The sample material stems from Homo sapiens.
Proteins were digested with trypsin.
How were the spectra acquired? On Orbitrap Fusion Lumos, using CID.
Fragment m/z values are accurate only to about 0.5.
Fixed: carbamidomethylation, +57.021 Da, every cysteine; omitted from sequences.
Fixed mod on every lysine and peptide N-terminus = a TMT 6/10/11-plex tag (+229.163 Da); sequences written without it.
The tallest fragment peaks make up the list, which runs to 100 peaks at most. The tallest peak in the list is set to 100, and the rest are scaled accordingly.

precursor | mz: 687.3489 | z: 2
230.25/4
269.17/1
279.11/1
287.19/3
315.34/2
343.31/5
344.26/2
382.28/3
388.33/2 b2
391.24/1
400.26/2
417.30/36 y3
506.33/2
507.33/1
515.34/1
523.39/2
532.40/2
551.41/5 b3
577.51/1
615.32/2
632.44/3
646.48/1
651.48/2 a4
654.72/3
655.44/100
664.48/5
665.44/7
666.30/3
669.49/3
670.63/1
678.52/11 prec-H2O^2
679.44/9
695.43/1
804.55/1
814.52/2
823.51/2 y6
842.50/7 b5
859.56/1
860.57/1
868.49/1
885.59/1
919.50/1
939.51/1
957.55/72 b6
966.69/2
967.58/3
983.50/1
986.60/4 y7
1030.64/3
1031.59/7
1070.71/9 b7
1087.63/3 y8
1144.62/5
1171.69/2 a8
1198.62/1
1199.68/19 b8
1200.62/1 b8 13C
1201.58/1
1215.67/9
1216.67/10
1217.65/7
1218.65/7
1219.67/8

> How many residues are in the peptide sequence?
A total of 9 residues.

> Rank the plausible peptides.
GTYQYDLER
Match confidence: 0.99

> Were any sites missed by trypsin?
There are none.

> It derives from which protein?
A-kinase anchor protein 13 (AKAP13, Q12802), residues 2645 to 2653.